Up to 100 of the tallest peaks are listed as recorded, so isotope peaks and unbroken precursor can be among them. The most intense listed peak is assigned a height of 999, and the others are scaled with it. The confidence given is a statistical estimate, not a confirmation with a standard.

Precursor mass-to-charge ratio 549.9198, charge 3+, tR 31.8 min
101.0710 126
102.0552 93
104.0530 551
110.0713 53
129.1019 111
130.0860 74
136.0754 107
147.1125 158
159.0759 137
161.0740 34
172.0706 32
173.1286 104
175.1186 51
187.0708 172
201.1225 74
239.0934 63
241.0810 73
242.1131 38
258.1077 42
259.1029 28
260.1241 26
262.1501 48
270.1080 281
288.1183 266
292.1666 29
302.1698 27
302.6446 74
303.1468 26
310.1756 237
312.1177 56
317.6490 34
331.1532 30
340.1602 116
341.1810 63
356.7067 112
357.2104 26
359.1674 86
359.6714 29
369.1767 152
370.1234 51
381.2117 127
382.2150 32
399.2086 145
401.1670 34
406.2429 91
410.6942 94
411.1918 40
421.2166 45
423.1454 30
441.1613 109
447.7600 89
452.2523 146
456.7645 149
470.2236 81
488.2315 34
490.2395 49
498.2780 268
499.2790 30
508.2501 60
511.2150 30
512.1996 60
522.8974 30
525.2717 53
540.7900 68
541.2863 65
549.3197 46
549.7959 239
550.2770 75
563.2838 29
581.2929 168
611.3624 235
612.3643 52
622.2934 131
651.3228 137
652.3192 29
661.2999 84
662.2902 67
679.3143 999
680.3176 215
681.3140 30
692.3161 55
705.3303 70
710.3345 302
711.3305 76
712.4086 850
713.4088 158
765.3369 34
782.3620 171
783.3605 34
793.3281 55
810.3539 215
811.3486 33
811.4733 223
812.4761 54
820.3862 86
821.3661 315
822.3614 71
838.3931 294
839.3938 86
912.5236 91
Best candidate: RYTSNGMQEEAAYK
Probability: 0.99
Share of listed intensity explained: 50%
Cleavages seen: 11 of 13
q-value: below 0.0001
Neutral mass: 1646.738 Da
Order not shown by the fragments: R1-T3
Matched peaks: b6+ 679.3143 | immonium M 104.0530 | y7-NH3+ 821.3661 | y6+ 710.3345 | y7+ 838.3931 | y2+ 310.1756 | b6+ 13C 680.3176 | b7+ 810.3539 | a7+ 782.3620 | y5+ 581.2929 | y1+ 147.1125 | y4+ 452.2523 | a6+ 651.3228 | b5+ 622.2934 | y3+ 381.2117 | immonium Q 101.0710 | b6++ 340.1602 | y1-H2O+ 129.1019 | immonium Y 136.0754 | y7-H2O++ 410.6942 | immonium E 102.0552 | y7-H2O+ 820.3862 | y7+ 13C 839.3938 | b6-H2O+ 661.2999 | b5-H2O++ 302.6446 | y1-NH3+ 130.0860 | b6-NH3+ 662.2902 | b4+ 508.2501 | b7-NH3+ 793.3281 | b4-H2O+ 490.2395 | b3+ 421.2166 | int. QE 258.1077 | y7-H2O++ 13C 411.1918 | int. EEAA 401.1670 | a7+ 13C 783.3605 | int. NG 172.0706 | y3+ 13C 382.2150 | b6-H2O++ 331.1532 | y5-H2O+ 563.2838 | y2-H2O+ 292.1666 | int. SNG 259.1029 | b5-H2O++ 13C 303.1468
Further peaks fit a co-eluting peptide: DATVTIVHSR [z=2] - y1+ 175.1186 | b2+ 187.0708 | y2+ 262.1501 | b3+ 288.1183 | y3+ 399.2086 | b5+ 488.2315 | y4+ 498.2780 | y5+ 611.3624 | y6+ 712.4086 | y7+ 811.4733 | y8+ 912.5236

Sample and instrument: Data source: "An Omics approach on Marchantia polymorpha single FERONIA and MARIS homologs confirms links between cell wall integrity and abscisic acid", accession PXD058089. Sample species: Marchantia polymorpha. Recorded for this sample: run type: fraction series; material: thallus with rhizoids; pooled conditions: Tak-1, Tak-2, Mpfer-1, Mpmri-1; extract: strong cation exchange fractionation; fraction: SCX fraction 8. Enzyme: trypsin. Fragmentation: HCD; instrument: Q Exactive Plus.